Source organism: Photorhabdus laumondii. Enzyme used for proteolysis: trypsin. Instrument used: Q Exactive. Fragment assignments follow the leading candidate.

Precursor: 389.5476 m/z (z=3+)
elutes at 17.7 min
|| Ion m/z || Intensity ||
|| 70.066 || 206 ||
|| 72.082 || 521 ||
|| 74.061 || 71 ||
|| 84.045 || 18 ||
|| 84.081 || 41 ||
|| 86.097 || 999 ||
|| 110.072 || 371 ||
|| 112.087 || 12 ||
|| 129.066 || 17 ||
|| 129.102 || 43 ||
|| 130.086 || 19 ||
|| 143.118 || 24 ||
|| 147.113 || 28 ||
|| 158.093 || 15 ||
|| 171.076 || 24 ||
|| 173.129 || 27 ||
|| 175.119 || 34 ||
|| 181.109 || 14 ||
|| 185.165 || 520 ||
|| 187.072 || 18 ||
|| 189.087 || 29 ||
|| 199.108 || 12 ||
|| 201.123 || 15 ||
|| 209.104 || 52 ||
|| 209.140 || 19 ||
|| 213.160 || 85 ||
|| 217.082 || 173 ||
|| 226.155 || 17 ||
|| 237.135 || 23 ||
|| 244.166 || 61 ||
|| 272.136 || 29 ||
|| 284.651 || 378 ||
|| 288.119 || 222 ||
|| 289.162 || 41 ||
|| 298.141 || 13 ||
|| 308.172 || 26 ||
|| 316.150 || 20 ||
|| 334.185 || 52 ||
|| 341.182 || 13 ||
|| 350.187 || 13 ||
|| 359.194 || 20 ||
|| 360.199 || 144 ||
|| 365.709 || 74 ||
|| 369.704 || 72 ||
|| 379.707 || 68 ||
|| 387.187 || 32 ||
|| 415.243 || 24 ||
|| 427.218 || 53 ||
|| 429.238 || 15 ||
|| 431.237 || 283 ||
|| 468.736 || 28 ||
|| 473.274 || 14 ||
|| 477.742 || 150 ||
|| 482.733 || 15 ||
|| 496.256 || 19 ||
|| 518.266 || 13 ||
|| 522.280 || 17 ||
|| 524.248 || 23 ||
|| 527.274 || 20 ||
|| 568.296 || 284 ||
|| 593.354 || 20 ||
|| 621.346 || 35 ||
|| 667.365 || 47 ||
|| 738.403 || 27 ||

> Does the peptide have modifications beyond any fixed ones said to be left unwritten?
No, none to report.

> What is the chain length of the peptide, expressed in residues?
Number of residues: 12.

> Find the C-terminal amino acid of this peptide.
Arginine, symbol R.

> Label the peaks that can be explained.
  72.082 Imm-V
  74.061 Imm-T
  86.097 Imm-L/I
  110.072 Imm-H
  112.087 Imm-R-NH3
  129.066 int. AG
  158.093 y(1)-NH3
  173.129 int. VT-CO
  175.119 y(1)
  181.109 int. HA-CO
  185.165 a(2)
  187.072 int. DA
  189.087 int. TD-CO
  201.123 int. VT
  209.104 int. HA
  209.140 int. VH-CO
  213.160 b(2)
  217.082 int. TD
  237.135 int. VH
  272.136 y(3)-NH3
  284.651 y(6)^2
  288.119 int. TDA
  289.162 y(3)
  298.141 int. VTD-H2O
  308.172 int. AVH
  316.150 int. VTD
  334.185 y(7)^2
  360.199 y(4)
  369.704 y(8)^2
  387.187 int. VTDA
  427.218 y(9)^2
  429.238 b(4)
  431.237 y(5)
  468.736 y(10)-H2O^2
  477.742 y(10)^2
  518.266 y(11)-H2O^2
  527.274 y(11)^2
  568.296 y(6)
  667.365 y(7)
  738.403 y(8)

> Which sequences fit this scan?
LVTDAVHAAGGR [0.99]

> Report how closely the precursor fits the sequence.
Calculated m/z 389.5474 implies an error of +0.5 ppm.

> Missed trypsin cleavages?
There are none.

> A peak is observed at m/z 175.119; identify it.
The signal at m/z 175.119 corresponds to y(1), namely the last residue (R), charge 1+.